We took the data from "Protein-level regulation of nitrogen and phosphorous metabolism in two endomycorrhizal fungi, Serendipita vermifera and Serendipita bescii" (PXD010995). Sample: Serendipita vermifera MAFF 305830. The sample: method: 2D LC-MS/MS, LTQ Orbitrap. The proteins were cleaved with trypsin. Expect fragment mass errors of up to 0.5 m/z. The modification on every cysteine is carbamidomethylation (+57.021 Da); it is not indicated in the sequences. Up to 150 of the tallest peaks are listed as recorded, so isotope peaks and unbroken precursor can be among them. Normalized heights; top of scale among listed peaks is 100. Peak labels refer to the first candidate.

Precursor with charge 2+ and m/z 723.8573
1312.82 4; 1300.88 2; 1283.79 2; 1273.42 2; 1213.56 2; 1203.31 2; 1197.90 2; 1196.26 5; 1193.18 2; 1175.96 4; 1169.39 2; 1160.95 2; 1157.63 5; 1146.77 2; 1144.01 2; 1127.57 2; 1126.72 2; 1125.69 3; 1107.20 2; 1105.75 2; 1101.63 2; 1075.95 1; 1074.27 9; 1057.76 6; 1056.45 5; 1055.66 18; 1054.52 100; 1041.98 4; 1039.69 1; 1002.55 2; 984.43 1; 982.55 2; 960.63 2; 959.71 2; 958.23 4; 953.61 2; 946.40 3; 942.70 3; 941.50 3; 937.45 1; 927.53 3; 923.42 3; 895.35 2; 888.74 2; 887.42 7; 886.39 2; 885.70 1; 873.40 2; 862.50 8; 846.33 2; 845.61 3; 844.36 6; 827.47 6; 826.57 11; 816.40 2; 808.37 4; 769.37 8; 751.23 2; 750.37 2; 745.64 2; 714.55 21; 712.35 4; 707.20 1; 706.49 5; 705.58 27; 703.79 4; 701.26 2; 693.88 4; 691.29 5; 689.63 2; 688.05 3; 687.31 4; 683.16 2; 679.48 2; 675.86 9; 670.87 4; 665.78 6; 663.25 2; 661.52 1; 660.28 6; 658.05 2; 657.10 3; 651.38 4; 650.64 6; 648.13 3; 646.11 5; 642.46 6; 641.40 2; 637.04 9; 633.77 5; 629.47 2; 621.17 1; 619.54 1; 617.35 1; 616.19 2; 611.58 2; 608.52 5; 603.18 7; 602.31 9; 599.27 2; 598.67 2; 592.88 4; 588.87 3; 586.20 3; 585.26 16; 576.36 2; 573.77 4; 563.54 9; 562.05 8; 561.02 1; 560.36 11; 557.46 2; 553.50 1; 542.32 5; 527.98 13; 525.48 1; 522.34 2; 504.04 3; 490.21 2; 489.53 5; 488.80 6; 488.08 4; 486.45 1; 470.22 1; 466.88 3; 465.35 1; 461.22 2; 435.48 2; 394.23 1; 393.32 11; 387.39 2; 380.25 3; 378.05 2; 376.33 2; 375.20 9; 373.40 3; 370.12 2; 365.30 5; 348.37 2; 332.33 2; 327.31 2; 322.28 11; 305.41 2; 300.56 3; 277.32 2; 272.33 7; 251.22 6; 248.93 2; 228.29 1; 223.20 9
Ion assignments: a2 = 223.20; b2 = 251.22; y3 = 305.41; b3 = 322.28; a4 = 365.30; b4-H2O or y4-NH3 = 375.20; b4 = 393.32; b4 isotope = 394.23; y10^2+ = 527.98; y6 = 560.36; y11^2+ = 563.54; y7-H2O = 705.58; b8 = 887.42; y10 = 1054.52; y11 = 1125.69; y11 isotope = 1126.72
Peptide: SYAAPAYYAPSASK - fairly high, 90%
Mods: none; Chemical formula: C67H95N15O21; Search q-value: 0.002; Protein: GMC oxidoreductase (M408DRAFT_18400, A0A0C3AQ23); Residues: 312-325